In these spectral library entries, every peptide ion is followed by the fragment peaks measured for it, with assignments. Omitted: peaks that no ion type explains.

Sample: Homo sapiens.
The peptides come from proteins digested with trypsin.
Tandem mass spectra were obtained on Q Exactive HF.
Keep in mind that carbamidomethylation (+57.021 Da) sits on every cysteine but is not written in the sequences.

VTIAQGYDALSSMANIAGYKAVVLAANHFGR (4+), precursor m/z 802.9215
101.071; 15 [Imm-Q]
136.076; 28 [Imm-Y]
157.135; 17 [internal IA-CO]
173.129; 25 [a2]
183.113; 20 [b2-H2O]
185.129; 22 [internal IA]
200.104; 16 [internal AQ]
201.123; 55 [b2]
279.097; 13 [internal YD]
286.178; 17 [internal TIA]
296.196; 91 [b3-H2O]
336.119; 15 [internal GYD]
385.244; 14 [b4]
630.310; 19 [y5]
701.353; 26 [y6]
751.916; 14 [y14++]
772.386; 63 [y7]
787.435; 22 [y15++]
885.458; 51 [y8]
901.000; 17 [y17++]
936.506; 22 [y18++]
984.528; 60 [y9]
1037.049; 15 [y20-NH3++]
1045.544; 21 [y20++]
1080.551; 24 [y21-NH3++]
1083.606; 20 [y10]
1089.069; 100 [y21++]
1145.612; 16 [y22++]
1154.635; 30 [y11]
Confidence: high

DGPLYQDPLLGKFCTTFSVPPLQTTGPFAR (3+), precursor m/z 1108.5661
120.081; 3 [Imm-F]
155.081; 1 [internal GP]
175.119; 2 [y1]
183.149; 7 [internal PL-CO]
211.144; 3 [internal PL]
252.100; 2 [b3-H2O]
270.108; 13 [b3]
324.227; 2 [internal PLL]
355.196; 8 [a4]
383.192; 9 [b4]
407.157; 2 [internal YQD]
430.222; 2 [y8-H2O++]
544.294; 6 [y10++]
546.259; 10 [b5]
547.298; 2 [y5]
592.825; 73 [y11++]
617.291; 5 [internal PLYQD]
648.337; 3 [y6]
674.311; 3 [b6]
749.391; 7 [y7]
789.338; 2 [b7]
877.448; 5 [y8]
1087.583; 11 [y10]
1112.552; 3 [b10]
1166.615; 2 [y11-H2O]
1167.601; 6 [y11-NH3]
1184.642; 100 [y11]
1283.703; 2 [y12]
1370.728; 6 [y13]
Confidence: high

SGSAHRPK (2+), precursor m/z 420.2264
110.072; 57 [Imm-H]
112.088; 6 [Imm-R-NH3]
117.066; 40 [a2]
129.103; 100 [y1-H2O]
130.086; 9 [y1-NH3]
131.082; 5 [internal SA-CO]
145.061; 52 [b2]
147.113; 21 [y1]
159.076; 9 [internal SA]
214.083; 31 [b3-H2O]
226.155; 6 [y2-H2O]
232.093; 34 [b3]
244.166; 40 [y2]
260.653; 8 [y4-NH3++]
269.167; 51 [y4++]
285.120; 6 [b4-H2O]
294.167; 21 [internal HR]
304.685; 37 [y5++]
339.197; 8 [y6-H2O++]
339.691; 5 [y6-NH3++]
347.174; 6 [b7++]
348.203; 47 [y6++]
365.205; 9 [internal AHR]
376.711; 42 [y7++]
383.239; 6 [y3-NH3]
400.268; 37 [y3]
411.221; 23 [parent-H2O++]
411.720; 26 [parent-NH3++]
412.197; 9 [a5]
440.185; 7 [b5]
537.327; 94 [y4]
596.287; 7 [b6]
608.362; 45 [y5]
695.397; 39 [y6]
752.407; 5 [y7]
Confidence: high